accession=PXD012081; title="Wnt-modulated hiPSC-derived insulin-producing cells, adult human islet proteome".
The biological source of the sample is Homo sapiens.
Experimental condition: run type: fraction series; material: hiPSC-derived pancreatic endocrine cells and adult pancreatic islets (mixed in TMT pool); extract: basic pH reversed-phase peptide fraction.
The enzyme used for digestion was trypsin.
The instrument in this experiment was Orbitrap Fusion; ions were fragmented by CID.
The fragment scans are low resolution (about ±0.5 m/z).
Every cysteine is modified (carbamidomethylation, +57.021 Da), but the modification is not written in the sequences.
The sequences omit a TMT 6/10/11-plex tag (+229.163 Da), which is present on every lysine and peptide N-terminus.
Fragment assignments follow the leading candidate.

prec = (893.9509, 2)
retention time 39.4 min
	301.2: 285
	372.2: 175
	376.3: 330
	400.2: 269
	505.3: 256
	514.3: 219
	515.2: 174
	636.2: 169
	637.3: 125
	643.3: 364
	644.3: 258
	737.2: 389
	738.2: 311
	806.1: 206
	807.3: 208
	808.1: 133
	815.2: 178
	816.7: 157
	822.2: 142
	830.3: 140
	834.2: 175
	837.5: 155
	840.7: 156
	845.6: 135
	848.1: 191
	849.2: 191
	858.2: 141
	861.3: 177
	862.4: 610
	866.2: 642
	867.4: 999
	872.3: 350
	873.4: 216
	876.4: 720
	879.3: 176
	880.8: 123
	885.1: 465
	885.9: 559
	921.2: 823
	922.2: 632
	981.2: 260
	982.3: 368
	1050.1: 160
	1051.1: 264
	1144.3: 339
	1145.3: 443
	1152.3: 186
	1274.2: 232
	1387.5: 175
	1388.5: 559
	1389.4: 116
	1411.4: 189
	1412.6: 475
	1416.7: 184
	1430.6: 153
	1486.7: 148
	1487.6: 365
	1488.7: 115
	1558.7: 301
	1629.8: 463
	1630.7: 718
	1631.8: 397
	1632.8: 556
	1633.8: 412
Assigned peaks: y1 +K at 376.3; y2 +E at 505.3; y3 +M at 636.2; y4 +T at 737.2; y5 +E at 866.2; y6 +D at 981.2; y7 +Y at 1144.3; y9 +NE at 1387.5; y10 +V at 1486.7; b1 +A at 301.2; b2 +V at 400.2; b3 +N at 514.3; b4 +E at 643.3; b5 +Y at 806.1; b6 +D at 921.2; b7 +E at 1050.1; b10 +TME at 1411.4; y5-NH3 at 849.2; a2 at 372.2; prec-H2O++ at 885.1
Likeliest peptide: AVNEYDETMEK
Match probability: 0.99
Modifications: only the fixed ones
Elemental formula: C71[13C]8H125N15[15N]2O27S
Theoretical neutral mass: 1785.8861 Da
Mass error: +0.7 ppm
Share of listed intensity explained: 31%
Backbone bonds with an ion: 10 of 10
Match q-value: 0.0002
Measured neutral mass: 1785.887 Da